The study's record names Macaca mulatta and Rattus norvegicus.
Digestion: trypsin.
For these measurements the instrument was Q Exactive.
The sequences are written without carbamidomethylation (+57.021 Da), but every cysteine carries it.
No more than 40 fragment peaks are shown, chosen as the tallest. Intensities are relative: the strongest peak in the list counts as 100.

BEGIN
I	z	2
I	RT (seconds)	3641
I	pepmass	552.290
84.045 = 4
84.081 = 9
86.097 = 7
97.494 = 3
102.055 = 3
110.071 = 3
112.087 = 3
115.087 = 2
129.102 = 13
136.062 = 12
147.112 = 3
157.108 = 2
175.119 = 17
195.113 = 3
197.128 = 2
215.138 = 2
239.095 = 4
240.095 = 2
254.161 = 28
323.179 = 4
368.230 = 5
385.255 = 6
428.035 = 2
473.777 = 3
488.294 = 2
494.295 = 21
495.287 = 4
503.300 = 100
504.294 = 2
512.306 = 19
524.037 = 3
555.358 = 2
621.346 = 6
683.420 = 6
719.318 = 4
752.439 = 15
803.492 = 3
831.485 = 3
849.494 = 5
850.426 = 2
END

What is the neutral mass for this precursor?
Result 1102.565 Da; calc: (m/z − 1.00728) × 2.

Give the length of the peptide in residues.
Residue count: 9.

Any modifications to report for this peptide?
Yes, namely phosphorylation on S3.

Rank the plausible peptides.
RPS[Phospho]QGLPIR [99%]

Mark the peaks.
{"175.119": "y1", "385.255": "y3", "555.358": "y5", "683.420": "y6", "850.426": "y7", "254.161": "b2", "719.318": "b6", "157.108": "y1-18", "368.230": "y3-17", "752.439": "y7-98", "849.494": "y8-98", "323.179": "b3-98", "621.346": "b6-98", "831.485": "b8-98", "503.300": "precursor-98^2", "84.045": "immonium Q-17", "86.097": "immonium L/I", "112.087": "immonium R-17"}

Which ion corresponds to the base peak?
The peak at m/z 503.300 is the ion precursor-98^2, which here means the whole peptide after loss of phosphoric acid.

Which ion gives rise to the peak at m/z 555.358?
The identity of the m/z 555.358 peak is y5: the last 5 residues (GLPIR), charge 1+.

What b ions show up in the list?
b2 and b6.

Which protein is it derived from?
182 kDa tankyrase-1-binding protein (EGK_06231, G7NDB3, Macaca mulatta), residues 1545 to 1553 (other genes whose proteins hold it: 1).